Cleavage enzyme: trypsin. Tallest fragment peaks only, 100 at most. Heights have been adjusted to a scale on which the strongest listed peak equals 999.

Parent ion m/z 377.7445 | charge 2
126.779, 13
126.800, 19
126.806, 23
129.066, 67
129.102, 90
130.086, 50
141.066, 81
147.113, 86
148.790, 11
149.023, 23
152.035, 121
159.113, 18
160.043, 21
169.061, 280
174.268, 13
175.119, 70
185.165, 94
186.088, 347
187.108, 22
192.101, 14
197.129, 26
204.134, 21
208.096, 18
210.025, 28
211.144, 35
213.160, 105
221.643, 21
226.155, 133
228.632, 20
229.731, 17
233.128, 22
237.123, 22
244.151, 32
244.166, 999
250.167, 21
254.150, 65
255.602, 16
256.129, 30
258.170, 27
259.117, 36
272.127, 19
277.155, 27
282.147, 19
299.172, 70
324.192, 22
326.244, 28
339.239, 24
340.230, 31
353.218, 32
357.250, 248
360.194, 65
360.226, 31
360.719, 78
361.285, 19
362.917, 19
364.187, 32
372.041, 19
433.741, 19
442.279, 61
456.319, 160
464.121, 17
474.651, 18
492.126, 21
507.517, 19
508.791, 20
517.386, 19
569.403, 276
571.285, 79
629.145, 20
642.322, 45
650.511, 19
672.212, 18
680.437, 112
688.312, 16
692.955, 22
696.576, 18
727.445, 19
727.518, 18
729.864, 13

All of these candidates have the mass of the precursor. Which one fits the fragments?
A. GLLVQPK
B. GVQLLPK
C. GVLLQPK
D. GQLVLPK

D

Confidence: 0.99
Matched peaks:
mz,ion
147.113,y1
244.166,y2
357.250,y3
456.319,y4
569.403,y5
186.088,b2
299.172,b3
129.102,y1-H2O
130.086,y1-NH3
226.155,y2-H2O
339.239,y3-H2O
680.437,y6-NH3
169.061,b2-NH3
282.147,b3-NH3
185.165,internal-LV-CO
211.144,internal-LP
213.160,internal-LV
326.244,internal-LVL